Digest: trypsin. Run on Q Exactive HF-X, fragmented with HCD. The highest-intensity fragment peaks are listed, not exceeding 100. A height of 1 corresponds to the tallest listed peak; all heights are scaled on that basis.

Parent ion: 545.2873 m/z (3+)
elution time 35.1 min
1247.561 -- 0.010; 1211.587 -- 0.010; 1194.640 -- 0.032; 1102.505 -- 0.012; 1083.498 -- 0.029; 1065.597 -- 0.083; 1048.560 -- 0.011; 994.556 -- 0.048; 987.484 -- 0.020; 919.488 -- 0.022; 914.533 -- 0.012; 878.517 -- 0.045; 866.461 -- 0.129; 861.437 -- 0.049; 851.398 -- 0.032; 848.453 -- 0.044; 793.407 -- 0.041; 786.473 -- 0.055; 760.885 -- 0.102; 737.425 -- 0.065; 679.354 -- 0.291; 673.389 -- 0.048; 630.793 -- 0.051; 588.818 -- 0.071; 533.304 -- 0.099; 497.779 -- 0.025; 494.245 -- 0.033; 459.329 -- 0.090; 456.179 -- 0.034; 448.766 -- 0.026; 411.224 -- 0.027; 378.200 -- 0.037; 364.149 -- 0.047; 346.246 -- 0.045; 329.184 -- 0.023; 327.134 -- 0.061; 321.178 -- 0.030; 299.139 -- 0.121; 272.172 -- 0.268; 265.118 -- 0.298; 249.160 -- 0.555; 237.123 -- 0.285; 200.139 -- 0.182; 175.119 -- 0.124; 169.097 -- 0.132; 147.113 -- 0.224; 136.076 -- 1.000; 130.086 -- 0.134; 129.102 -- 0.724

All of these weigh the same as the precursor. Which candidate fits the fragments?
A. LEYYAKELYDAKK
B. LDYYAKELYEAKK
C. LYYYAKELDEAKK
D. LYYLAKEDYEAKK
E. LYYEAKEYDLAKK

Answer: E
Matching the b and y ions to the spectrum gives 9 for A, 3 for B, 5 for C, 5 for D and 12 for E.

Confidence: confident
Fragment assignments:
147.113 → y1 +K
346.246 → y3 +AK
459.329 → y4 +L
737.425 → y6 +YD
866.461 → y7 +E
994.556 → y8 +K
497.779 → y8(2+)
1065.597 → y9 +A
533.304 → y9(2+)
1194.640 → y10 +E
679.354 → y11(2+) +Y
760.885 → y12(2+) +Y
129.102 → y1-H2O
130.086 → y1-NH3
848.453 → y7-H2O
1048.560 → y9-NH3
588.818 → y10-H2O(2+)
249.160 → a2
200.139 → internal AK
299.139 → internal YY-CO
327.134 → internal YY
329.184 → internal EAK
364.149 → internal YEA
456.179 → internal YYE
136.076 → immonium Y
Looks chimeric with: TYIPALEQSADGHKDTGASSK (4+), giving b2 265.118, y3 321.178, b3 378.200, y8 793.407, y10 987.484